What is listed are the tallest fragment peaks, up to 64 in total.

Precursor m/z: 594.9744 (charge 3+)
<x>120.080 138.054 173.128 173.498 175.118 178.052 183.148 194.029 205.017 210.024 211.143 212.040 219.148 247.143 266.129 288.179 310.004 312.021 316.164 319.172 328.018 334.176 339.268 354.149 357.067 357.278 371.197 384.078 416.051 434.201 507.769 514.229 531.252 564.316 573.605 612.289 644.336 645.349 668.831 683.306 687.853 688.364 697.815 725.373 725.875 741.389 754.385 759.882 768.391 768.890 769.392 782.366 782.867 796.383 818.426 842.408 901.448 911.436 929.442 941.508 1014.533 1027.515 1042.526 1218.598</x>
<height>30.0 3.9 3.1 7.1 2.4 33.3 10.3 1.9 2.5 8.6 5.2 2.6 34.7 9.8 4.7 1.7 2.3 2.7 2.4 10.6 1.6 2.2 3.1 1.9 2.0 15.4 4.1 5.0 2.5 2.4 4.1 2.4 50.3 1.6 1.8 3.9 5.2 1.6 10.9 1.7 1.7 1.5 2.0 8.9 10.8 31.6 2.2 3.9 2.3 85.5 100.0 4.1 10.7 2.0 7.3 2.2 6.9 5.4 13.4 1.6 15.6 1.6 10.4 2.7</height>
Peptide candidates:
1) FVSILMESIPLPDRGS with a sodium ion in place of a proton (+21.982 Da) (unlocalised) - very likely
From protein: Purine nucleoside phosphorylase (Pnp, P23492)
Protein's organism: Mus musculus
Neutral mass: 1781.901 Da
Assignments: 319.172 [y3 +RGS]; 434.201 [y4 +D]; 531.252 [y5 +P]; 266.129 [y5(2+)]; 644.336 [y6 +L]; 741.389 [y7 +P]; 371.197 [y7(2+)]; 941.508 [y9 +SI]; 612.289 [y11(2+) +ME[Cation:Na]]; 668.831 [y12(2+) +L]; 725.373 [y13(2+) +I]; 768.890 [y14(2+) +S]; 818.426 [y15(2+) +V]; 247.143 [b2 +FV]; 334.176 [b3 +S]; 842.408 [b7]; 929.442 [b8 +S]; 1042.526 [b9 +I]; 514.229 [y5-17]; 759.882 [y14-18(2+)]; 316.164 [b3-18]; 911.436 [b8-18]; 219.148 [a2]; 901.448 [a8]; 1014.533 [a9]; 183.148 [int. IP-28]; 211.143 [int. IP]; 120.080 [imm F]; 725.875 [y13(2+) 13C]; 769.392 [y14(2+) 13C]

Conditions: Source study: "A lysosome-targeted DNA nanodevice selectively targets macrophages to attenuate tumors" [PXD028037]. The sample was obtained from Mus musculus. Peptides were produced with trypsin as the protease. Fragmentation by HCD; spectra measured on Orbitrap Fusion Lumos.